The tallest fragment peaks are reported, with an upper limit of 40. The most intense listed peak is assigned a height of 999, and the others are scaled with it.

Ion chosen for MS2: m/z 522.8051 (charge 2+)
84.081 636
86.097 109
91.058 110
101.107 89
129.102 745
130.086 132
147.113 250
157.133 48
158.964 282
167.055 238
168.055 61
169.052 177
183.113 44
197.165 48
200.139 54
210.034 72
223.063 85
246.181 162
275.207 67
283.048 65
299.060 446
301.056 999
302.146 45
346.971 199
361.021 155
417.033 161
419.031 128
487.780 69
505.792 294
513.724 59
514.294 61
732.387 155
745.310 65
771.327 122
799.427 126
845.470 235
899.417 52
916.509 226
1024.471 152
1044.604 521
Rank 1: KALGSNVEVK
Match probability: 0.99
Other contenders: none found
Modifications: none
Elemental formula: C45H81N13O15
Explained intensity: 46%
Bonds covered: 5 of 9
Protein match: ABC uptake transporter, substrate-binding protein (NVIE_024150, A0A060HND3)
Cleavage: one end was not made by the enzyme
Order not shown by the fragments: G4-E8
Labelled peaks: 147.113 y1; 246.181 y2; 732.387 y7; 845.470 y8; 916.509 y9; 200.139 b2; 799.427 b8; 129.102 y1-H2O; 130.086 y1-NH3; 183.113 b2-NH3; 101.107 a1; 514.294 precursor-NH3(2+); 1044.604 precursor; 84.081 imm K-NH3; 86.097 imm L/I

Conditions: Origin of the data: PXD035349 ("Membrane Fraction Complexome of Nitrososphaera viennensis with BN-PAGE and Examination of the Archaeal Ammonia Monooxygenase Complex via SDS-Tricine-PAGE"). Sample organism: Nitrososphaera viennensis EN76. Sample conditions: strain: EN76; material: membrane fraction; medium: freshwater medium with ammonium chloride and pyruvate; setting: continuous bioreactor culture; extract: n-dodecyl-beta-D-maltoside solubilised membrane proteins, gel bands. The protease here was trypsin. What were the spectra measured on? Q Exactive HF. Charge deconvolution was applied to those fragments whose charge was readable.